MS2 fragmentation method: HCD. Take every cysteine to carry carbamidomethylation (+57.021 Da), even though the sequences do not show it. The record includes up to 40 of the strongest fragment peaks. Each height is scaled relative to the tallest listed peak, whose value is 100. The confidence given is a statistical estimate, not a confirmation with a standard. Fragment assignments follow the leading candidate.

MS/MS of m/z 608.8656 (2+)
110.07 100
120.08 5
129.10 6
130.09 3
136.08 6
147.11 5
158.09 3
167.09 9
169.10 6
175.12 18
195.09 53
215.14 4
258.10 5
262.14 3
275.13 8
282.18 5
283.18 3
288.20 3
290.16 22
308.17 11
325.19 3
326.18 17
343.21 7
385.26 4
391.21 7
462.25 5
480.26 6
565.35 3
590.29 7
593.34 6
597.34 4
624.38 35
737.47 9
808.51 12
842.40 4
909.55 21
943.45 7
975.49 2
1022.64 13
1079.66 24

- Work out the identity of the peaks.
  y1 175.12
y3 343.21
y6 624.38
y7 737.47
y8 808.51
y9 909.55
y10 1022.64
y11 1079.66
b2 195.09
b3 308.17
b5 480.26
b6 593.34
y1-NH3 158.09
y3-NH3 326.18
b3-H2O 290.16
b4-H2O 391.21
b5-H2O 462.25
a2 167.09
a6 565.35
int PA 169.10
int LT 215.14
int ALP 282.18
imm. H 110.07

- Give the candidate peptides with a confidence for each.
  HGLTALPALPAR
Assignment confidence: 99%

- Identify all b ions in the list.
  b2, b3, b5 and b6.

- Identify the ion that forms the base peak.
  At m/z 110.07: imm. H, corresponding to the immonium ion of histidine.